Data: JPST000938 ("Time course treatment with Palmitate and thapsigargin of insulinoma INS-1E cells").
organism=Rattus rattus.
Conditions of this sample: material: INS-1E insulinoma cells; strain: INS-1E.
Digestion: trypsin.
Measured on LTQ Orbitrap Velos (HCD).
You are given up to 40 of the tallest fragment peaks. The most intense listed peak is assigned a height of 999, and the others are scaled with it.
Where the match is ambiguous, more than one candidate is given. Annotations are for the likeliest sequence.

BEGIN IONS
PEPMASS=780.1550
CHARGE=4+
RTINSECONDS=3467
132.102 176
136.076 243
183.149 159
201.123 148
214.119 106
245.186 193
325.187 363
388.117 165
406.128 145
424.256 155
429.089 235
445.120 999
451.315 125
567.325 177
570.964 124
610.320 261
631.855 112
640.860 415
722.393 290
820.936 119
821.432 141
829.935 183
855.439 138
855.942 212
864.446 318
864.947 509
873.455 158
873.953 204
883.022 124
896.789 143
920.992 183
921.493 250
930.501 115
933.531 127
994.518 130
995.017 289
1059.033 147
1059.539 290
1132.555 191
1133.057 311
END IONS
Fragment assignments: b12-NH3++ (864.947), b8++ (640.860), int PLN (325.187), b12-H2O++ (864.446), b16++ M+1 (1133.057), b9++ (722.393), b15++ M+1 (1059.539), b14++ M+1 (995.017), int PLNVAD (610.320), b13-H2O++ M+1 (921.493), imm Y (136.076), b12++ M+1 (873.953), y2 (245.186), b16++ (1132.555), b13-H2O++ (920.992), b11++ (829.935), b7++ (567.325), y1 (132.102), int EEM[Oxidation]-H2O (388.117), b12++ (873.455), int PLNV (424.256), int SI (201.123), b15++ (1059.033), int EEM[Oxidation] (406.128), b11-H2O++ M+1 (821.432), b14++ (994.518), b11-H2O++ (820.936), b8-H2O++ (631.855), int NV (214.119)
Peptide: [iTRAQ8plex]-TLRDIETFYNTSIEEM[Oxidation]PLNVADLI [0.90]
Elemental formula: C131[13C]7H221N32[15N]O46S
Calculated monoisotopic mass: 3116.5894 Da
Precursor error: +0.5 ppm
Explained intensity: 72%
Cleavages seen: 10 of 23
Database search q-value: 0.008